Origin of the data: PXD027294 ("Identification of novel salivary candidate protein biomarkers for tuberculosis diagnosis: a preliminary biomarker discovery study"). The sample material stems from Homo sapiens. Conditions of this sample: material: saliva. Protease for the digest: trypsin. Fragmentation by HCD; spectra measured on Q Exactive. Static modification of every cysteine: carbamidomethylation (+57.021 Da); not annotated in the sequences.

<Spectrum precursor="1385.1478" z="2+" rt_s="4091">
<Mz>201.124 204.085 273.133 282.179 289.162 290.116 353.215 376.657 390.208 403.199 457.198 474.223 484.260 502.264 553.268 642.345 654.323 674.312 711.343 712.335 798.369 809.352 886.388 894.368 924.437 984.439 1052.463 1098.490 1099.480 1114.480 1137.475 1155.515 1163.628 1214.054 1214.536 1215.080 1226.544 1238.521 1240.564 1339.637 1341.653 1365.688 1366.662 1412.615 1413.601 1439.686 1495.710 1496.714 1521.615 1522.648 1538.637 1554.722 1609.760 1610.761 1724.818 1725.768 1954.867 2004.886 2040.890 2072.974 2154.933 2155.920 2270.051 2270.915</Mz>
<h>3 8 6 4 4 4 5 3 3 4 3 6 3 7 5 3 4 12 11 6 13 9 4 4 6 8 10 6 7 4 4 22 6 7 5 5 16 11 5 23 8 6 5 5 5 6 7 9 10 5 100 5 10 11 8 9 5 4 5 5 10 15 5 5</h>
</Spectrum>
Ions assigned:
m/z 289.162: y3
m/z 390.208: y4
m/z 553.268: y5
m/z 654.323: y6
m/z 711.343: y7
m/z 798.369: y8
m/z 984.439: y9
m/z 1098.490: y10
m/z 1155.515: y11
m/z 1226.544: y12
m/z 1339.637: y13
m/z 1495.710: y15
m/z 1609.760: y16
m/z 1724.818: y17
m/z 2040.890: y20
m/z 2154.933: y21
m/z 502.264: b5
m/z 282.179: b3-H2O
m/z 353.215: b4-H2O
m/z 484.260: b5-H2O
m/z 1412.615: b14-H2O
m/z 1413.601: b14-NH3
m/z 1954.867: b19-NH3
m/z 290.116: int SAM
m/z 403.199: int LSAM
m/z 1496.714: y15 isotope
m/z 1610.761: y16 isotope
m/z 2155.920: y21 isotope
Assignment: VLSAMINSNDDNGVLAGNWSGTYTGGR
Est. probability: 0.99
Modifications: none; Molecular formula: C116H181N35O42S; Calculated monoisotopic mass: 2768.2824 Da; Precursor mass error: -0.5 ppm; Matched intensity: 43%; Bonds covered: 17 of 26; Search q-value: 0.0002; From protein: Protein-glutamine gamma-glutamyltransferase E (TGM3, Q08188); Location: 219-245; Protein's organism: Homo sapiens; Observed mass: 2768.281 Da